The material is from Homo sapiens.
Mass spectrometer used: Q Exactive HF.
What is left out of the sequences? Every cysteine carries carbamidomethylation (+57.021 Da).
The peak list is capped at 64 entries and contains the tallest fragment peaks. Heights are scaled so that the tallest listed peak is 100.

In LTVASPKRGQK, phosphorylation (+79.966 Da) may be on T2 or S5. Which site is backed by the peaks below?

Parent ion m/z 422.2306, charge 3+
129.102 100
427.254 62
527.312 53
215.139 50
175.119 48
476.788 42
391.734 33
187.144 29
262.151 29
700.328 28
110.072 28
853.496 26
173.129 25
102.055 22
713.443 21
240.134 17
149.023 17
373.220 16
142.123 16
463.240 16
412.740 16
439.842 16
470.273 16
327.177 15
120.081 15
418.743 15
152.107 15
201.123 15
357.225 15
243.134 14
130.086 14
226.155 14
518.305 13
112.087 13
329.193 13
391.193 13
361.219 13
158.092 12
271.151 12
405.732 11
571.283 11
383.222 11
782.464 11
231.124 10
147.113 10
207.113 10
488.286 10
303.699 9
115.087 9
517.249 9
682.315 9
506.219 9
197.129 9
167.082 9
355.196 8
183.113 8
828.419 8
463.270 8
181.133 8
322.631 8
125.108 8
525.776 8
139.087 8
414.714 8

It sits on S5: LTVAS[+79.9663]PKRGQK. It is S5, and not T2, that fits b2 at 215.139 and y9(2+) at 525.776.

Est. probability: 99%
Fragment matches:
imm R-17 112.087
y1-18 129.102
y1-17 130.086
y1 147.113
a2 187.144
b2-18 197.129
b2 215.139
y6(2+) 357.225
y7-98(2+) 391.734
y8-98(2+) 427.254
y9-98(2+) 476.788
y9(2+) 525.776
y10-98(2+) 527.312
y6 713.443
y7-98 782.464
y8-98 853.496